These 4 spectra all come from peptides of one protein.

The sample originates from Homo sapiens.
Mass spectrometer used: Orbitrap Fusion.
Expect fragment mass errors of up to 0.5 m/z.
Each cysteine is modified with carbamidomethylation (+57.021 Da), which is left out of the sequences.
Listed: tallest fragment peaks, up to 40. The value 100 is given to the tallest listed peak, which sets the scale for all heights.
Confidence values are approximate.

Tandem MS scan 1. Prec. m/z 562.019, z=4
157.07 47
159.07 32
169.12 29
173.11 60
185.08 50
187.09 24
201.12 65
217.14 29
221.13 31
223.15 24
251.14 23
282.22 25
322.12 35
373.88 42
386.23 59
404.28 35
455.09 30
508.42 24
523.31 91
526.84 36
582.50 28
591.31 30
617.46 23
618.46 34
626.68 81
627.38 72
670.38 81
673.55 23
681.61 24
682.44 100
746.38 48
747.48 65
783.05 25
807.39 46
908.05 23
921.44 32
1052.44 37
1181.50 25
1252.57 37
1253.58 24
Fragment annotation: 185.08: y1 +R(+10.01) | 386.23: y3 +SN | 523.31: y4 +H | 670.38: y5 +F | 807.39: y6 +H | 404.28: y6^2+ | 921.44: y7 +N | 1052.44: y8 +M | 526.84: y8^2+ | 1181.50: y9 +E | 591.31: y9^2+ | 1252.57: y10 +A | 626.68: y10^2+ | 747.48: y12^2+ +LQ | 783.05: y13^2+ +A | 908.05: y15^2+ +SY | 187.09: b2 +VS | 582.50: y9-18^2+ | 169.12: b2-18 | 282.22: b3-18 | 159.07: a2 | 1253.58: y10 isotope
Candidates: {"VSIMSYALQAEMNHFHSNR(+10.01)": "99%"}

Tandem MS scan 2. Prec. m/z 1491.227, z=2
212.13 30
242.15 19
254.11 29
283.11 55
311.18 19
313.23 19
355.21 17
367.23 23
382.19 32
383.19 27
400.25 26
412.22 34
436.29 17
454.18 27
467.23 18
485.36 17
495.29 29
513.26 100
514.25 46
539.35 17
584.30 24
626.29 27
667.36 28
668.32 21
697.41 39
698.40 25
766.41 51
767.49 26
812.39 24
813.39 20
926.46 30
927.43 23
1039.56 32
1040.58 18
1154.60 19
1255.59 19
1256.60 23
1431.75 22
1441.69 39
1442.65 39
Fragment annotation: 212.13: y2 +GK(+8.01) | 283.11: y3 +A | 412.22: y4 +E | 626.29: y6 +IT | 697.41: y7 +A | 812.39: y8 +D | 926.46: y9 +N | 1039.56: y10 +L | 1154.60: y11 +D | 1255.59: y12 +T | 1441.69: y14 +GE | 313.23: b3 +ALQ | 400.25: b4 +S | 584.30: b6 +LA | 382.19: b4-18 | 667.36: b7-18 | 766.41: b8-18 | 485.36: a5 | 495.29: b5-18 or y5-18 | 513.26: y5 or b5 | 1040.58: y10 isotope | 1442.65: y14 isotope
Candidates: {"ALQSLATVFSSSGYQGETDLNDAITEAGK(+8.01)": "99%"}

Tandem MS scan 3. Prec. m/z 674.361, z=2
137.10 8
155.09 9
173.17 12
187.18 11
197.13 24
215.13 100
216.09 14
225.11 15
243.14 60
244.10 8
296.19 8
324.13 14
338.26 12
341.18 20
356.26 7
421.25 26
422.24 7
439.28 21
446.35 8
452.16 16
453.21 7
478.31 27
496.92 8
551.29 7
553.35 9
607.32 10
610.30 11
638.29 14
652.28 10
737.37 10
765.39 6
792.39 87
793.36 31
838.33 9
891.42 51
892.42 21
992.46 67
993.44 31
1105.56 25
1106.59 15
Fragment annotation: 155.09: y1 +K(+8.01) | 341.18: y2 +W | 478.31: y3 +H | 607.32: y4 +E | 792.39: y6 +GQ | 891.42: y7 +V | 446.35: y7^2+ | 992.46: y8 +T | 496.92: y8^2+ | 1105.56: y9 +L | 553.35: y9^2+ | 610.30: y10^2+ +L | 243.14: b2 +EL | 356.26: b3 +L | 137.10: y1-18 | 324.13: y2-17 | 225.11: b2-18 | 338.26: b3-18 | 439.28: b4-18 | 215.13: a2 | 793.36: y6 isotope | 892.42: y7 isotope | 993.44: y8 isotope | 1106.59: y9 isotope
Candidates: {"ELLTVGQEHWK(+8.01)": "99%"}

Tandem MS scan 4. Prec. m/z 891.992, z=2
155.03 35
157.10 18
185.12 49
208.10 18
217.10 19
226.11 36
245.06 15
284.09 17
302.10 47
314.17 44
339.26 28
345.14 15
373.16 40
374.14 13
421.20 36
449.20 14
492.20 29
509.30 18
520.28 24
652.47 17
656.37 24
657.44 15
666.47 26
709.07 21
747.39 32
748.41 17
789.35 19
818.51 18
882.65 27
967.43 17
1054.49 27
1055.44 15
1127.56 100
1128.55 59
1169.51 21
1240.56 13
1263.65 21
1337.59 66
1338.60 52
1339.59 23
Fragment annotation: 155.03: y1 +K(+8.01) | 226.11: y2 +A | 339.26: y3 +L | 1127.56: y10 | 1263.65: y11 +K(+8.01) | 818.51: y15^2+ | 245.06: b2 +FP | 302.10: b3 +G | 449.20: b4 +F | 520.28: b5 +A | 656.37: b6 +K(+8.01) | 666.47: b12^2+ | 208.10: y2-18 | 284.09: b3-18 | 217.10: a2 | 421.20: a4 | 492.20: a5 | 1128.55: y10 isotope
Candidates: {"FPGFAK(+8.01)PGTEQYLLAK(+8.01)": "99%"}

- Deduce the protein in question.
  Sorting nexin-9 (SNX9, Q9Y5X1).

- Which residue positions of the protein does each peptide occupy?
  FPGFAKPGTEQYLLAK (208-223), ELLTVGQEHWK (415-425), ALQSLATVFSSSGYQGETDLNDAITEAGK (441-469), VSIMSYALQAEMNHFHSNR (541-559).

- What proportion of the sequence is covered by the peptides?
  They cover 75 of 595 residues (13%).